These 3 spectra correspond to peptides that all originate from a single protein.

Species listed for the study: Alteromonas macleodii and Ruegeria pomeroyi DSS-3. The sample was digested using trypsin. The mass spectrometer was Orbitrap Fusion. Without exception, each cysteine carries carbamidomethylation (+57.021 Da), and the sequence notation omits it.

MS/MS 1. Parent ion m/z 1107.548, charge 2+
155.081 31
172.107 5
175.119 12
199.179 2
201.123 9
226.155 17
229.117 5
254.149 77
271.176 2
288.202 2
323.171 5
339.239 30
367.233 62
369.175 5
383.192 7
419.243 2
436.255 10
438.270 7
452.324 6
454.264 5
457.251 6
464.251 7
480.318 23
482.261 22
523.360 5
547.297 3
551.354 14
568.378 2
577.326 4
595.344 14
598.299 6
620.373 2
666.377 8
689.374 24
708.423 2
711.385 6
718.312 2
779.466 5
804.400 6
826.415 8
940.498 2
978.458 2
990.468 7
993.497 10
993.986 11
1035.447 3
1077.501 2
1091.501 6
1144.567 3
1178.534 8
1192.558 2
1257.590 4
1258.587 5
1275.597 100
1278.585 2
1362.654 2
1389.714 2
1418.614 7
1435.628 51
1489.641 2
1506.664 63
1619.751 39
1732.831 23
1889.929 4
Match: DIPGVIIACPSTGEDAAQMLR
Match confidence: 99%
Matched peaks:
155.081 31 PG internal
172.107 5 unknown
175.119 12 y1
199.179 2 unknown
201.123 9 a2
226.155 17 unknown
229.117 5 b2
254.149 77 PGV internal
271.176 2 y2-NH3
288.202 2 y2
323.171 5 unknown
339.239 30 unknown
367.233 62 IPGV internal
369.175 5 unknown
383.192 7 b4
419.243 2 y3
436.255 10 unknown
438.270 7 unknown
452.324 6 unknown
454.264 5 a5
457.251 6 unknown
464.251 7 b5-H2O
480.318 23 PGVII internal
482.261 22 b5
523.360 5 unknown
547.297 3 y4
551.354 14 PGVIIA internal
568.378 2 unknown
577.326 4 unknown
595.344 14 b6
598.299 6 unknown
620.373 2 unknown
666.377 8 unknown
689.374 24 y6
708.423 2 b7
711.385 6 unknown
718.312 2 y13 2+
779.466 5 b8
804.400 6 y7
826.415 8 unknown
940.498 2 unknown
978.458 2 unknown
990.468 7 y9
993.497 10 y19 2+
993.986 11 unknown
1035.447 3 unknown
1077.501 2 unknown
1091.501 6 unknown
1144.567 3 unknown
1178.534 8 y11
1192.558 2 unknown
1257.590 4 y12-H2O
1258.587 5 y12-H2O M+1
1275.597 100 y12
1278.585 2 unknown
1362.654 2 unknown
1389.714 2 unknown
1418.614 7 y13-NH3
1435.628 51 y13
1489.641 2 y14-NH3
1506.664 63 y14
1619.751 39 y15
1732.831 23 y16
1889.929 4 unknown

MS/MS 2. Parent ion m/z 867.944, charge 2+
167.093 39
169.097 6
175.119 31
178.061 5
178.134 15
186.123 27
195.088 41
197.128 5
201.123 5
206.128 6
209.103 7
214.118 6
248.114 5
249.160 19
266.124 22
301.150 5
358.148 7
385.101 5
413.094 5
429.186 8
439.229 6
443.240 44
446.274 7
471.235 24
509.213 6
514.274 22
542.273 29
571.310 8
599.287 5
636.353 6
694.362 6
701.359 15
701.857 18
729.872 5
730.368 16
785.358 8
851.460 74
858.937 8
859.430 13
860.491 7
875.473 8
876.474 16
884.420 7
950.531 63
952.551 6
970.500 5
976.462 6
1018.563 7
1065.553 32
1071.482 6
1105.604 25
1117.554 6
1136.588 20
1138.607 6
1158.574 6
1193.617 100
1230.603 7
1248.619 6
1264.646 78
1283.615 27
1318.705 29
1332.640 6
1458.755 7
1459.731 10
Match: LYGHAGADVPTTYLTR
Match confidence: 99%
Matched peaks:
167.093 39 GH-CO internal
169.097 6 unknown
175.119 31 y1
178.061 5 unknown
178.134 15 unknown
186.123 27 unknown
195.088 41 GH internal
197.128 5 VP internal
201.123 5 unknown
206.128 6 unknown
209.103 7 HA internal
214.118 6 unknown
248.114 5 unknown
249.160 19 a2
266.124 22 GHA internal
301.150 5 unknown
358.148 7 YGH internal
385.101 5 unknown
413.094 5 unknown
429.186 8 YGHA internal
439.229 6 unknown
443.240 44 a4
446.274 7 unknown
471.235 24 b4
509.213 6 unknown
514.274 22 a5
542.273 29 b5
571.310 8 unknown
599.287 5 b6
636.353 6 unknown
694.362 6 unknown
701.359 15 y13 2+
701.857 18 y13 2+ M+1
729.872 5 y14 2+
730.368 16 b14 2+
785.358 8 b8
851.460 74 y7
858.937 8 prec-H2O 2+
859.430 13 prec-NH3 2+
860.491 7 unknown
875.473 8 unknown
876.474 16 unknown
884.420 7 b9
950.531 63 y8
952.551 6 unknown
970.500 5 unknown
976.462 6 unknown
1018.563 7 unknown
1065.553 32 y9
1071.482 6 unknown
1105.604 25 unknown
1117.554 6 unknown
1136.588 20 y10
1138.607 6 unknown
1158.574 6 unknown
1193.617 100 y11
1230.603 7 unknown
1248.619 6 unknown
1264.646 78 y12
1283.615 27 unknown
1318.705 29 unknown
1332.640 6 unknown
1458.755 7 y14
1459.731 10 b14

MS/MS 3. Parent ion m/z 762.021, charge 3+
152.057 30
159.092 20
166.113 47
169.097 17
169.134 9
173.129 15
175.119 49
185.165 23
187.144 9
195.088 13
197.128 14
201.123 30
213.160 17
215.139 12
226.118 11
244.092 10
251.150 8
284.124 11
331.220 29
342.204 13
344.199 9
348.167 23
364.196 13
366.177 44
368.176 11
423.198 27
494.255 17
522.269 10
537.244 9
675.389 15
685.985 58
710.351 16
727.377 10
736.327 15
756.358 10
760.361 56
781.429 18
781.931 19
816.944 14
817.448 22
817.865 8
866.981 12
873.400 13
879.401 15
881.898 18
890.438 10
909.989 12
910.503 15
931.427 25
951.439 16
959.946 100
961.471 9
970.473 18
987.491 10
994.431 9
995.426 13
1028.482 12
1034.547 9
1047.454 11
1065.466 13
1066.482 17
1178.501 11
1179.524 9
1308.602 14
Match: DLHGVQDGGWMTPYPSPDRR
Match confidence: 99%
Matched peaks:
152.057 30 unknown
159.092 20 immonium W
166.113 47 y2 2+
169.097 17 unknown
169.134 9 unknown
173.129 15 unknown
175.119 49 y1
185.165 23 unknown
187.144 9 unknown
195.088 13 HG internal
197.128 14 unknown
201.123 30 a2
213.160 17 unknown
215.139 12 unknown
226.118 11 unknown
244.092 10 QD internal
251.150 8 LH internal
284.124 11 unknown
331.220 29 y2
342.204 13 unknown
344.199 9 unknown
348.167 23 b3-H2O
364.196 13 y6 2+
366.177 44 b3
368.176 11 unknown
423.198 27 b4
494.255 17 y8 2+
522.269 10 b5
537.244 9 unknown
675.389 15 unknown
685.985 58 y18 3+
710.351 16 y6-NH3
727.377 10 y6
736.327 15 unknown
756.358 10 prec-NH3 3+
760.361 56 y13 2+
781.429 18 unknown
781.931 19 unknown
816.944 14 unknown
817.448 22 unknown
817.865 8 y14 2+
866.981 12 unknown
873.400 13 y15-NH3 2+
879.401 15 b9
881.898 18 y15 2+
890.438 10 y7
909.989 12 unknown
910.503 15 unknown
931.427 25 y16 2+
951.439 16 y17-NH3 2+
959.946 100 y17 2+
961.471 9 unknown
970.473 18 y8-NH3
987.491 10 y8
994.431 9 unknown
995.426 13 unknown
1028.482 12 y18 2+
1034.547 9 unknown
1047.454 11 b10-H2O
1065.466 13 b10
1066.482 17 unknown
1178.501 11 b11-H2O
1179.524 9 unknown
1308.602 14 unknown

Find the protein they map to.
2-oxoglutarate dehydrogenase E1 component (SPO0585, Q5LVW0, Ruegeria pomeroyi).

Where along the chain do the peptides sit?
LYGHAGADVPTTYLTR (292-307), DIPGVIIACPSTGEDAAQMLR (541-561), DLHGVQDGGWMTPYPSPDRR (587-606).

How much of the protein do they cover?
covered=57; length=740 residues; coverage=8%